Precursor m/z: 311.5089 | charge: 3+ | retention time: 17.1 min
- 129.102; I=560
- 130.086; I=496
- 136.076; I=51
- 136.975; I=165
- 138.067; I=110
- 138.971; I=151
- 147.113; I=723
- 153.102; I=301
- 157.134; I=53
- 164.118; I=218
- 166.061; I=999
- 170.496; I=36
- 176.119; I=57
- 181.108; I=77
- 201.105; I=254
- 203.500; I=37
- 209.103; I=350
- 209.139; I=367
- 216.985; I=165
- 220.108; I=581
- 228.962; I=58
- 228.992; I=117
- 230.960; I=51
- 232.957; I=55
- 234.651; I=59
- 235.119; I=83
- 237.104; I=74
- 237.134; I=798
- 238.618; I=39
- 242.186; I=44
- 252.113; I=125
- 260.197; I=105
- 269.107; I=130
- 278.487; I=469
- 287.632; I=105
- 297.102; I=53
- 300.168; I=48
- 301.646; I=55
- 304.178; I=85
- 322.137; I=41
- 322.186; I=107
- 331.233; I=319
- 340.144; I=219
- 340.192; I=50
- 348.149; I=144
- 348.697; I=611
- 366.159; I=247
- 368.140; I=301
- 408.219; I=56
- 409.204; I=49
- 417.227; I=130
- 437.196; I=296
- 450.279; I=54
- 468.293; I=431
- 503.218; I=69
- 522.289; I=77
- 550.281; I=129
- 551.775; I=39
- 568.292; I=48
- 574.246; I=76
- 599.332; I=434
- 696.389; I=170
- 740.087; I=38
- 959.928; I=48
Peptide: VHPMHALK
Reliability: secure
Modifications: none; Molecular formula: C42H69N13O9S; Bonds covered: 7 of 7; Precursor neutral mass: 931.505 Da; Order not shown by the fragments: none
Peak assignments:
mz,ion
147.11,y1+
260.20,y2+
331.23,y3+
468.29,y4+
234.65,y4++
599.33,y5+
300.17,y5++
696.39,y6+
348.70,y6++
417.23,y7++
278.49,y7+++
237.13,b2+
301.65,b5++
129.10,y1-H2O+
130.09,y1-NH3+
242.19,y2-H2O+
450.28,y4-H2O+
209.14,a2+
322.19,int(HAL)
340.14,int(MHA)
366.16,int(HPM)
437.20,int(PMHA)
503.22,int(HPMH)
550.28,int(PMHAL)

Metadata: Conditions of this sample: organism: Metallosphaera javensis and Candidatus Micrarchaeota ARM-1; material: whole cells; treatment: co-culture with symbiont ARM-1. Cleaved with trypsin. Run on Orbitrap Exploris 480, fragmented with HCD.